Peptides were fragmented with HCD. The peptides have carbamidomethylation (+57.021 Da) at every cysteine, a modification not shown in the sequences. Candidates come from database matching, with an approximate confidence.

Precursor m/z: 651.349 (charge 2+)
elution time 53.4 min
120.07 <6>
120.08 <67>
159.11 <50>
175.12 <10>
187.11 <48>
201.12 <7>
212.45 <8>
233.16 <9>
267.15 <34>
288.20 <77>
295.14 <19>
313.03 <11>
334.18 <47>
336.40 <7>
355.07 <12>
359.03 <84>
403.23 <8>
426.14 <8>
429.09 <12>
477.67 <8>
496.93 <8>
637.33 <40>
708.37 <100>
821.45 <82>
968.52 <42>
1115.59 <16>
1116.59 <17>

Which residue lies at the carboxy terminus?
That is arginine (R).

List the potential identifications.
SVFFLAAYDLR
Probability correct: 99%
Lower-ranked matches: none close

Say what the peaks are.
Imm-F = 120.08 | a2 = 159.11 | y1 = 175.12 | b2 = 187.11 | internal-FF-CO = 267.15 | y2 = 288.20 | internal-FF = 295.14 | b3 = 334.18 | internal-FLAA = 403.23 | y5 = 637.33 | y6 = 708.37 | y7 = 821.45 | y8 = 968.52 | y9 = 1115.59 | y9 isotope = 1116.59